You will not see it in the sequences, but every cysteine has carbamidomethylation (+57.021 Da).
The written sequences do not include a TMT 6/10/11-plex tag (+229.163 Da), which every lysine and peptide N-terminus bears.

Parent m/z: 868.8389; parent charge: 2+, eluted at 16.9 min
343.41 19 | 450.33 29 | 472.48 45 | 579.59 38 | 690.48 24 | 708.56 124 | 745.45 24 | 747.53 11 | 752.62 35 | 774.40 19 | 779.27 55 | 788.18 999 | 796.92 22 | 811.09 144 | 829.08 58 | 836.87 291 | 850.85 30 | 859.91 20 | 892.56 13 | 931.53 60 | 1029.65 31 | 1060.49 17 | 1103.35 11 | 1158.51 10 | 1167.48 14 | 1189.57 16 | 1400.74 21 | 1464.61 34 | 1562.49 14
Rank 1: LEM[Oxidation]QS[Phospho]DEECDR
Estimated probability: 99%
Lower-ranked matches: none
Modifications: oxidation on M3 and phosphorylation on S5
Molecular formula: C61[13C]4H107N17[15N]O31PS2
Mass error: -0.0 ppm
Explained intensity: 21%
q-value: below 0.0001
Protein: Zinc finger protein Helios (IKZF2, Q9UKS7)
Residues: 52-62
Order not fixed by the main ion series: M3-Q4, S5-D6, C9-R11
Identified fragments: [(708.56, "y5"), (931.53, "b6-H3PO4"), (472.48, "b2"), (579.59, "y4"), (1464.61, "b10-H3PO4"), (1029.65, "b6"), (450.33, "y3"), (690.48, "y5-H2O"), (343.41, "b1"), (1060.49, "b7-H3PO4"), (1189.57, "b8-H3PO4"), (1167.48, "y9-H3PO4"), (892.56, "y7-H3PO4"), (747.53, "b4")]

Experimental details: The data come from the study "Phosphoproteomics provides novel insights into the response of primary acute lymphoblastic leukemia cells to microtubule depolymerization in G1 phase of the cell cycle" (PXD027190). Sample from Homo sapiens. RIPA lysis, FASP trypsin/LysC digestion, TMT10-plex labelling, TiO2 and Fe-NTA phosphopeptide enrichment, basic pH RP fractionation into 18 super-fractions, nanoLC C18, Orbitrap Fusion Lumos SPS-MS3. Sample details: strain: ALL-5 primary acute lymphoblastic leukemia cells; material: cells (G1 phase, elutriated); health: acute lymphoblastic leukemia; medium: Iscove's Modified Dulbecco's Medium with supplements; extract: phosphopeptide enriched (TiO2 and Fe-NTA). Enzyme: trypsin. The mass spectrometer was Orbitrap Fusion Lumos. Fragment m/z values are accurate only to about 0.5.